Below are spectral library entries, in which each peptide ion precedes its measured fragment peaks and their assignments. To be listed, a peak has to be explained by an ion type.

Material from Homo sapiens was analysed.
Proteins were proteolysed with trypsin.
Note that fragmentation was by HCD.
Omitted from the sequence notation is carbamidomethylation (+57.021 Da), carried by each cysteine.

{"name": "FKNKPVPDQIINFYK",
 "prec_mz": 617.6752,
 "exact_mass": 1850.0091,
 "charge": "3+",
 "masses": [101.07,120.08,129.10,130.09,136.08,147.11,276.17,310.18,341.15,341.22,375.20,454.23,457.24,571.28,684.37,714.43,797.46,908.48,925.51,1040.53,1137.60],
 "heights": [117,799,999,128,329,182,53,95,125,35,41,54,47,82,124,70,61,40,44,40,60],
 "assignment": ["imm. Q","imm. F","y1-H2O+","y1-NH3+","imm. Y","y1+","b2+","y2+","int PDQ","int IIN","int INF","int PDQI","y3+","y4+","y5+","b6+","y6+","y7-NH3+","y7+","y8+","y9+"]}
ID confidence: very high

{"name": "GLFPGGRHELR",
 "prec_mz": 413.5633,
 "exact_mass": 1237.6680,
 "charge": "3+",
 "masses": [110.07,120.08,143.12,155.08,158.09,171.11,175.12,271.18,288.20,307.84,368.20,417.25,452.25,452.74,461.25,505.27,534.79,554.30,634.31,807.42],
 "heights": [168,999,320,21,23,52,223,14,249,91,20,41,19,111,401,18,110,62,103,85],
 "assignment": ["imm. H","imm. F","a2+","int PG","y1-NH3+","b2+","y1+","y2-NH3+","y2+","y8+++","int PGGR","y3+","y8-H2O++","y8-NH3++","y8++","int PGGRH","y9++","y4+","int PGGRHE","y7-NH3+"]}
ID confidence: very high

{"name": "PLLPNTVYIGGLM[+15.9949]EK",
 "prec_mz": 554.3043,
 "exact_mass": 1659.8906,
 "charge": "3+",
 "masses": [129.10,136.08,147.11,173.13,183.15,201.12,211.14,212.10,228.13,249.16,258.14,276.16,277.08,277.15,295.14,313.15,324.23,375.17,382.20,412.22,421.28,423.19,472.28,529.29,535.32,575.28,586.32,593.29,618.36,636.37,650.32,699.40,707.44,717.43,735.44,763.40,862.47,880.49,881.48,898.50,926.46],
 "heights": [64,490,26,48,69,20,118,69,50,199,26,21,26,28,159,131,105,21,20,119,23,100,20,69,164,55,427,143,354,377,999,152,22,103,228,321,327,62,49,114,485],
 "assignment": ["y1-H2O+","imm. Y","y1+","int TV-CO","a2+","int TV","b2+","y3++","int IGG","int YI-CO","y2-H2O+","y2+","int M[+15.9949]E","int YI","int PNT-H2O","int PNT","b3+","int GGLM[+15.9949]","y7++","int PNTV","b4+","y3+","y4-CH4SO+","y5-CH4SO+","b5+","y5-H2O+","y6-CH4SO+","y5+","b6-H2O+","b6+","y6+","y7-CH4SO+","a7+","b7-H2O+","b7+","y7+","y8-CH4SO+","b8-H2O+","b8-NH3+","b8+","y8+"]}
ID confidence: very high

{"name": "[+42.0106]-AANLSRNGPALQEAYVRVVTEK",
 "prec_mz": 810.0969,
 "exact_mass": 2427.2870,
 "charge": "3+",
 "masses": [101.07,102.05,129.10,130.09,147.11,185.09,186.09,258.14,299.13,377.20,412.22,413.71,532.81,661.37,717.91,769.40,804.10,804.43,826.41,830.51,993.58,994.51,1026.55,1064.61,1077.07,1107.59,1141.59,1193.65],
 "heights": [226,205,405,285,903,248,186,200,373,529,247,263,196,293,336,184,430,999,467,327,419,684,522,642,600,557,635,577],
 "assignment": ["imm. Q","imm. E","y1-H2O+","y1-NH3+","y1+","b2+","int AN","y2-H2O+","b3+","y3+","b4+","b8++","y9++","y11++","y12++","b7+","p-H2O+++","p-NH3+++","b8+","y7+","y8+","b10+","b19++","y9+","b20++","b11+","b21++","y10+"]}
ID confidence: very high

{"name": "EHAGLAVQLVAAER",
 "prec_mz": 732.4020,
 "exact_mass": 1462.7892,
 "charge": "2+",
 "masses": [102.06,110.07,158.09,175.12,200.14,228.13,242.15,249.10,267.11,320.13,338.15,341.22,377.16,395.17,446.24,490.24,579.28,786.45,885.51,956.55,1069.63,1126.66,1197.70],
 "heights": [231,689,189,999,304,244,146,936,978,235,432,164,472,211,193,216,281,344,532,756,225,836,857],
 "assignment": ["a1+","imm. H","y1-NH3+","y1+","int VQ-CO","int VQ","int QL","b2-H2O+","b2+","b3-H2O+","b3+","int VQL","b4-H2O+","b4+","y4+","b5-H2O+","b6+","y7+","y8+","y9+","y10+","y11+","y12+"]}
ID confidence: very high